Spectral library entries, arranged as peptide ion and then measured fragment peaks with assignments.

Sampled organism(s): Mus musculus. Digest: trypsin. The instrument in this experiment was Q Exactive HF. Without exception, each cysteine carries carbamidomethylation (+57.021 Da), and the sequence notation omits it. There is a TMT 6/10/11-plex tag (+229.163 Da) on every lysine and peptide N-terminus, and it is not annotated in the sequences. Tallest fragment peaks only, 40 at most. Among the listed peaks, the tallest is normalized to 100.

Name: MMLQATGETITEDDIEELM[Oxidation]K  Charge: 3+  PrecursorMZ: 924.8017
101.072 10 immonium Q
102.055 10 immonium E
110.072 14
120.081 25
187.071 11 int(GE)
187.144 14 int(TI-CO)
203.103 11 int(ET-CO)
213.087 15 int(ET-H2O)
215.140 12 int(TI)
230.171 100 intact tag
231.098 20 int(ET)
270.109 16 int(TGE-H2O)
288.119 12 int(TGE)
301.244 12
361.211 21 b1+
367.201 11
376.276 73 y1+
430.287 12
459.313 54 y2-CH4SO+
461.152 12 int(TEDD)
492.252 44 b2+
523.312 24 y2+
565.311 10
572.398 32 y3-CH4SO+
605.336 50 b3+
622.363 10
624.803 14
625.304 24
636.396 11 y3+
701.441 25 y4-CH4SO+
705.400 10 a4+
733.396 75 b4+
804.432 51 b5+
830.485 31 y5-CH4SO+
894.481 12 y5+
905.481 31 b6+
962.503 14 b7+
1091.544 26 b8+
1174.583 20 b9-H2O+
1192.590 15 b9+
Confidence in the match: 0.99

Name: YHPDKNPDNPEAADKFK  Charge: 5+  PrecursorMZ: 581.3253
110.072 53 immonium H
120.081 14 immonium F
173.150 7
175.119 12
176.160 7
199.108 13 int(PE-CO)
213.087 11 int(PD)
227.103 10 int(PE)
230.171 100 intact tag
251.653 19
265.650 8 b2++
342.698 8
343.255 11
365.239 16 a1+
371.690 11 b4++
376.276 32 y1+
393.234 48 b1+
405.230 12 b6+++
440.805 28 y3++
448.739 7
472.299 15
498.319 11 y4++
502.298 26 a2+
523.345 11 y2+
530.293 55 b2+
533.838 22 y5++
550.319 7 b5++
557.291 18
569.357 48 y6++
607.341 17 b6++
624.873 13 y7-H2O++
633.877 18 y7++
682.404 19 y8++
684.389 14 int(PDKN)
713.387 8 b8++
713.884 8 b8++ isotope
742.376 7 b4+
770.403 8 b9++
896.473 8 int(PDKNPD)
980.580 7
Confidence in the match: 0.99

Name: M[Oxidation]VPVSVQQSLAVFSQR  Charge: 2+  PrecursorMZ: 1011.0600
138.055 13
169.134 13
173.150 6
175.119 25 y1+
188.160 9
197.129 9
216.098 7
230.171 100 intact tag
284.161 8 int(PVS)
285.213 42
313.208 95
358.266 36
365.218 7
373.183 8 y3-NH3+
376.276 9
377.206 61 b1+
384.282 45
390.209 9 y3+
412.277 64 b2-CH4SO+
448.281 12 a2+
476.275 16 b2+
537.278 10 y4+
580.403 8
608.398 15 b4-CH4SO+
636.347 6 y5+
695.432 14 b5-CH4SO+
707.382 9 y6+
794.502 10 b6-CH4SO+
820.470 8 y7+
907.502 11 y8+
979.059 29 p-CH4SO++
1035.561 13 y9+
1163.618 18 y10+
1262.686 14 y11+
1349.720 23 y12+
1545.841 80 y14+
1644.910 13 y15+
1727.950 7
1798.992 8
1799.988 20
Confidence in the match: 0.99

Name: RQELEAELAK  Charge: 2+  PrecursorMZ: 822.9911
176.160 8
188.160 11
230.170 100 intact tag
344.250 39
369.245 10
376.276 49 y1+
386.272 28 b1+
447.313 32 y2+
560.398 22 y3+
615.379 12 a3+
626.347 22 b3-NH3+
643.373 18 b3+
689.440 11 y4+
739.433 12 b4-NH3+
760.478 15 y5+
814.477 53 p-NH3++
857.506 13 a5+
868.473 25 b5-NH3+
885.502 26 b5+
889.521 10 y6+
939.509 11 b6-NH3+
1002.605 12 y7+
1057.584 15 a7+
1068.552 22 b7-NH3+
1085.580 27 b7+
1181.643 10 b8-NH3+
1198.661 8 b8+
1241.705 12 y9-H2O+
1242.691 9
1259.705 9 y9+
1269.707 9 b9+
1270.689 10
1287.711 27
1415.814 9
1469.820 13
1470.819 25
1472.825 18
1486.843 36
1487.845 86
1490.854 53
Confidence in the match: 0.99